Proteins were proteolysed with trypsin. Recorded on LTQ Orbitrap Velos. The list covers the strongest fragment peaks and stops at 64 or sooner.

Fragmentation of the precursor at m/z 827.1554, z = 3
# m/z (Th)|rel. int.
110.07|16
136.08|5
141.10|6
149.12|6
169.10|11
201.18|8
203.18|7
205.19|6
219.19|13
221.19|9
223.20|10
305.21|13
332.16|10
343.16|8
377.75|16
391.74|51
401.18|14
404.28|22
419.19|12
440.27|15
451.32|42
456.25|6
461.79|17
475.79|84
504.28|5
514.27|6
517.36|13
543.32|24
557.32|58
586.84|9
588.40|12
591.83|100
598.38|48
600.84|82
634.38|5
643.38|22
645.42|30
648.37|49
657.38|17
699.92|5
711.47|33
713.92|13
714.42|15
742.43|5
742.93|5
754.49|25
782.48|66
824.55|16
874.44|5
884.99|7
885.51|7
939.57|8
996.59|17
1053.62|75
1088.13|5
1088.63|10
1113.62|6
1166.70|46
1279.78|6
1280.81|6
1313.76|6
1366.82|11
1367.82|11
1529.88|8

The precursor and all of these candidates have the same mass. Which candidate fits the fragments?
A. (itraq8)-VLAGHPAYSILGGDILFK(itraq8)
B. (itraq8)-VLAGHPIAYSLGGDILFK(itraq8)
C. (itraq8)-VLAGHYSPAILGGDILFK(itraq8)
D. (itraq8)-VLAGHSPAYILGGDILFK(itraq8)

The peptide is (itraq8)-VLAGHPAYSILGGDILFK(itraq8) (A). Per candidate, the matched b and y ions number 27 for A, 20 for B, 21 for C and 21 for D.

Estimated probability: 99%
Assignments:
y1: 451.32
y2: 598.38
y3: 711.47
y4: 824.55
y5: 939.57
y6: 996.59
y7: 1053.62
y8: 1166.70
y9: 1279.78
y10: 1366.82
y11: 1529.88
b1: 404.28
b2: 517.36
b3: 588.40
b4: 645.42
b5: 782.48
b5(2+): 391.74
b6(2+): 440.27
b7(2+): 475.79
b8: 1113.62
b8(2+): 557.32
b9(2+): 600.84
b10: 1313.76
b10(2+): 657.38
b11(2+): 713.92
b12(2+): 742.43
b15(2+): 884.99
b9-H2O(2+): 591.83
b10-H2O(2+): 648.37
a5: 754.49
int. PA-CO: 141.10
int. PA: 169.10
int. PAY: 332.16
int. LGGD: 343.16
int. PAYS: 419.19
imm H: 110.07
imm Y: 136.08
b11(2+) iso1: 714.42
b12(2+) iso1: 742.93
y10 iso1: 1367.82